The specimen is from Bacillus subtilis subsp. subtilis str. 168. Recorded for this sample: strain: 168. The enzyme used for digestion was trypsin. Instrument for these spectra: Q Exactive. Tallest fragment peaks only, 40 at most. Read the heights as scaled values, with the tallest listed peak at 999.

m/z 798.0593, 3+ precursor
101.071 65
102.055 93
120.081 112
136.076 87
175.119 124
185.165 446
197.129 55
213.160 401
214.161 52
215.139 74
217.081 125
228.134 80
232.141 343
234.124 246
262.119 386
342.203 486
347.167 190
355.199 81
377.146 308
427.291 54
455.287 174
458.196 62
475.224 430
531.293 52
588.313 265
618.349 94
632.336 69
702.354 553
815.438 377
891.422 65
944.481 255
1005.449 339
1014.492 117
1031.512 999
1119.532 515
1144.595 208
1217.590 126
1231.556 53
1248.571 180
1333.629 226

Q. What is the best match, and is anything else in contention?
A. LVEIYNSGDEQISELNIQDGR
Confidence: near certain, 99%
Also possible: none

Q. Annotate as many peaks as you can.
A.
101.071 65 Imm-Q
102.055 93 Imm-E
120.081 112 ?
136.076 87 Imm-Y
175.119 124 y1
185.165 446 a2
197.129 55 ?
213.160 401 b2
214.161 52 b2 isotope
215.139 74 ?
217.081 125 int. SE
228.134 80 int. LN
232.141 343 y2
234.124 246 ?
262.119 386 ?
342.203 486 b3
347.167 190 y3
355.199 81 ?
377.146 308 ?
427.291 54 a4
455.287 174 b4
458.196 62 y4-NH3
475.224 430 y4
531.293 52 ?
588.313 265 y5
618.349 94 b5
632.336 69 ?
702.354 553 y6
815.438 377 y7
891.422 65 ?
944.481 255 y8
1005.449 339 ?
1014.492 117 y9-NH3
1031.512 999 y9
1119.532 515 ?
1144.595 208 y10
1217.590 126 ?
1231.556 53 b11-NH3
1248.571 180 b11
1333.629 226 ?

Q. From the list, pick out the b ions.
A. b2, b3, b4, b5 and b11.

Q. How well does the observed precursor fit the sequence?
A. The m/z calculates to 798.0591, so the error is +0.3 ppm.